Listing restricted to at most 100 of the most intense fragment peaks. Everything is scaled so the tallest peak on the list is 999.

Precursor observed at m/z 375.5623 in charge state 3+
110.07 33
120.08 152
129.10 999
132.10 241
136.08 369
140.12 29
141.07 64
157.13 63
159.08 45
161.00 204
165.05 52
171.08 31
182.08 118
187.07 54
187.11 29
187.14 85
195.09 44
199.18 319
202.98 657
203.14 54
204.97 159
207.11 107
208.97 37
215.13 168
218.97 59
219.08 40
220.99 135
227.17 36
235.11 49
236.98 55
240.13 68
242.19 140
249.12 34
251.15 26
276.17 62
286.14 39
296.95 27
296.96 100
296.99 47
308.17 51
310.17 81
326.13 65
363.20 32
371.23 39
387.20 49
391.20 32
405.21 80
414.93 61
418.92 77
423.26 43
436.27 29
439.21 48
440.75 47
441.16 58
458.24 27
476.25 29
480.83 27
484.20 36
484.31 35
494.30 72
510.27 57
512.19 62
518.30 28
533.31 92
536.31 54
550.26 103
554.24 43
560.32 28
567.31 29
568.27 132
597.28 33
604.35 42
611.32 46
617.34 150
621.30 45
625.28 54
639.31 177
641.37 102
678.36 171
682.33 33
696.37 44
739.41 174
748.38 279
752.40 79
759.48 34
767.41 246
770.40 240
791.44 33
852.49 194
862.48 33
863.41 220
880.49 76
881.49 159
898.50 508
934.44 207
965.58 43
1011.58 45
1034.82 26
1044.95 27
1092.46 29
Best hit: LIKEFKYAL
Certainty: 0.99
Also possible: n/a
Modifications: none
Molecular formula: C56H89N11O13
Share of listed intensity explained: 29%
Bond coverage: 8 of 8
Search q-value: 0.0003
Neutral mass: 1123.665 Da
Order not fixed by the main ion series: none
Annotated peaks: immonium F = 120.08, y1 = 132.10, immonium Y = 136.08, a2 = 199.18, y2 = 203.14, b2 = 227.17, internal KYA = 363.20, internal IKE = 371.23, internal KEF-H2O = 387.20, internal KEF = 405.21, y7-H2O^2 = 440.75, b4 = 484.31, y4 = 494.30, internal FKYA = 510.27, internal IKEF = 518.30, internal KEFK = 533.31, internal EFKY = 568.27, y5 = 641.37, y6-H2O = 752.40, b6 = 759.48, y6 = 770.40, y7-H2O = 880.49, y7 = 898.50, y8 = 1011.58

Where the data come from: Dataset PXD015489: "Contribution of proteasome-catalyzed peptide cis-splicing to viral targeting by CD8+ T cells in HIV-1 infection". The sample was prepared from Homo sapiens. Cells lysed, HLA-I complexes immunoprecipitated with W6/32, peptides acid-eluted, RP-HPLC fractionated (odd/even pools without beta2-microglobulin), label-free LC-MS/MS on Orbitrap Fusion Lumos with de novo sequencing. The sample: strain: C8166; material: T cell line cells; treatment: uninfected; extract: HLA class I-bound peptides (W6/32 immunoprecipitation). The workflow contained no protease digestion step. The instrument in this experiment was Orbitrap Fusion Lumos.